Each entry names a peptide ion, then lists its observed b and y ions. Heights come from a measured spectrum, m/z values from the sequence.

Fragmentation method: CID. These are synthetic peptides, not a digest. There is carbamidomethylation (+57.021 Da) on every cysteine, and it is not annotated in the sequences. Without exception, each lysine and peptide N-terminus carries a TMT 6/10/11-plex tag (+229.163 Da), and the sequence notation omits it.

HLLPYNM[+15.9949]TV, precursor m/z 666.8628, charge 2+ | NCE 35
366.169 10 y3+
367.229 20 b1+
480.313 130 b2+
484.282 80 b6++
557.799 340 b7++
593.397 999 b3+
608.323 290 b8++
643.276 20 y5+
690.450 10 b4+
740.328 699 y6+
853.412 150 y7+
966.496 10 y8+
967.556 70 b6+
1114.592 20 b7+

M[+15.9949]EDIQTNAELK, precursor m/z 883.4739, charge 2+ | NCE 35
376.276 250 y1+
377.206 70 b1+
489.360 390 y2+
506.248 70 b2+
618.402 150 y3+
621.275 559 b3+
689.440 110 y4+
734.359 180 b4+
803.482 160 y5+
862.418 140 b5+
904.530 240 y6+
963.465 70 b6+
1032.589 250 y7+
1077.508 70 b7+
1145.673 999 y8+
1148.546 60 b8+
1260.700 190 y9+
1277.588 190 b9+
1389.742 140 y10+
1390.672 240 b10+

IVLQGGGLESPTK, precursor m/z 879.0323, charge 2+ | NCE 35
343.254 509 b1+
376.276 250 y1+
442.323 719 b2+
477.323 50 y2+
555.407 609 b3+
574.376 749 y3+
601.833 10 y10++
661.408 999 y4+
683.465 719 b4+
707.909 10 y12++
740.487 240 b5+
790.451 350 y5+
797.508 170 b6+
854.530 220 b7+
903.535 100 y6+
960.556 190 y7+
967.614 310 b8+
1017.578 290 y8+
1074.599 969 y9+
1096.656 629 b9+
1183.688 410 b10+
1202.658 340 y10+
1280.741 20 b11+
1315.742 509 y11+
1381.789 90 b12+
1414.810 470 y12+

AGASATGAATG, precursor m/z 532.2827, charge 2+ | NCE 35
177.087 272 y2+
248.124 182 y3+
429.266 91 b3+
477.230 182 y6+
516.298 182 b4+
587.335 182 b5+
688.383 91 b6+
816.441 545 b8+
887.478 999 b9+

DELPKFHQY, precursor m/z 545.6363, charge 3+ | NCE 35
310.140 85 y2+
345.197 34 b1+
447.199 85 y3+
474.240 68 b2+
476.266 136 y5++
521.321 390 b5++
524.792 119 y6++
581.335 119 y7++
587.324 271 b3+
594.267 51 y4+
594.855 508 b6++
645.856 34 y8++
663.385 999 b7++